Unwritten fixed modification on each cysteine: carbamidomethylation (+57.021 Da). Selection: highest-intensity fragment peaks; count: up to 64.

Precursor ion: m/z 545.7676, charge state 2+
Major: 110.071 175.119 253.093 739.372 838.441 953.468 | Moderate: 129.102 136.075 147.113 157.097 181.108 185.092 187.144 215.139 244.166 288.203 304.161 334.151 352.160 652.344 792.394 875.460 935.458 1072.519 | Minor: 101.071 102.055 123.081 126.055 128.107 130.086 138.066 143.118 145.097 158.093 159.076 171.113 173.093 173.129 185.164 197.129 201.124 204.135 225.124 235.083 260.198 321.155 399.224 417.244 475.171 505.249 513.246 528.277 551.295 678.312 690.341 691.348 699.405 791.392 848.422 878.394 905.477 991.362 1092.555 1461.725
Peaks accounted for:
  110.071 H immonium
  136.075 Y immonium
  158.093 y1-NH3
  173.129 internal TV-CO
  175.119 y1
  201.124 internal TV
  235.083 b2-H2O
  253.093 b2
  321.155 y2-NH3
  334.151 b3-H2O
  352.160 b3
  551.295 y4
  652.344 y5
  739.372 y6
  838.441 y7
  935.458 y8-H2O
  953.468 y8
Best match: HDVSTVNYR
Match probability: 0.99
Also possible: none found
PTMs: none | Chemical formula: C46H71N15O16 | Calculated mass: 1089.5203 Da | Matched intensity: 66% | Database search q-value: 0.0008

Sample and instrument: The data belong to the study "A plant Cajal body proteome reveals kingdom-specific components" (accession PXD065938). organism=Nicotiana benthamiana. Proteins were digested with trypsin. Multiply charged fragments may be listed at their singly charged m/z, since the data were charge-deconvoluted.